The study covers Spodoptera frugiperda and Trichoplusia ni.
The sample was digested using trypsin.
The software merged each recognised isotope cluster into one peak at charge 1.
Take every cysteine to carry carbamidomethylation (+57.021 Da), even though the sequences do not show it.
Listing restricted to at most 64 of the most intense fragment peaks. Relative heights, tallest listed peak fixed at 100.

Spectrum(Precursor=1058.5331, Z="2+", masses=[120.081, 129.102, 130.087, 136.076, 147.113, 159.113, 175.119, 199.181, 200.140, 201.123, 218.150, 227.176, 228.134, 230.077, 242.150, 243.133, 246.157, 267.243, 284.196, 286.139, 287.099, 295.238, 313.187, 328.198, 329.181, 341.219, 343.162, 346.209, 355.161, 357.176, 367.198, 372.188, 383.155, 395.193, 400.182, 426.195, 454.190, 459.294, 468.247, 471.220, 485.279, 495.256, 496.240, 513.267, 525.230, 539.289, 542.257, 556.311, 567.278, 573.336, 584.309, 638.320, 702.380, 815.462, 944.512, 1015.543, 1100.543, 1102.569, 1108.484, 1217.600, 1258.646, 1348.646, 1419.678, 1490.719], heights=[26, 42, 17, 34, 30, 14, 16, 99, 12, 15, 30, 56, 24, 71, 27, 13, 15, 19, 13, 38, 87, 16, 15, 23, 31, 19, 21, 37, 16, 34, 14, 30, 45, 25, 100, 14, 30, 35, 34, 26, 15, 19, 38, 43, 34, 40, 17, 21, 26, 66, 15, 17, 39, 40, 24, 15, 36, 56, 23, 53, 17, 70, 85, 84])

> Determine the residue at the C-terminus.
The residue is lysine (K).

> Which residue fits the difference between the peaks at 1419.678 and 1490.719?
Measured gap 71.041 versus residue mass 71.037: a match to alanine (A).

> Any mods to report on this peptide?
No.

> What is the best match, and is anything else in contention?
IINDGLAAMDSAELENLQAK
Confidence: very high, 99%

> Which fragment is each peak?
129.102 (y1-H2O) | 130.087 (y1-NH3) | 147.113 (y1) | 199.181 (a2) | 200.140 (y2-H2O) | 201.123 (y2-NH3) | 218.150 (y2) | 227.176 (b2) | 228.134 (internal IN) | 230.077 (internal ND) | 242.150 (internal LQ) | 243.133 (internal EL) | 286.139 (internal DGL) | 287.099 (internal NDG) | 313.187 (internal LQA) | 328.198 (y3-H2O) | 329.181 (y3-NH3) | 341.219 (b3) | 343.162 (internal IND) | 346.209 (y3) | 357.176 (internal LEN) | 400.182 (internal INDG) | 459.294 (y4) | 485.279 (a5) | 495.256 (b5-H2O) | 496.240 (b5-NH3) | 513.267 (b5) | 556.311 (y5-NH3) | 573.336 (y5) | 702.380 (y6) | 815.462 (y7) | 944.512 (y8) | 1015.543 (y9) | 1102.569 (y10) | 1217.600 (y11) | 1348.646 (y12) | 1419.678 (y13) | 1490.719 (y14)

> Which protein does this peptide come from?
Glycine--tRNA ligase (LOC118263057, A0A9R0CVK4, Spodoptera frugiperda), residues 509 to 528 (not unique: other genes encoding it, 1).

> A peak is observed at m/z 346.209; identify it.
You are looking at y3 at m/z 346.209, which corresponds to the last 3 residues (QAK), charge 1+.

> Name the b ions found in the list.
b2, b3 and b5.

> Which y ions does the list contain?
y1, y2, y3, y4, y5, y6, y7, y8, y9, y10, y11, y12, y13 and y14.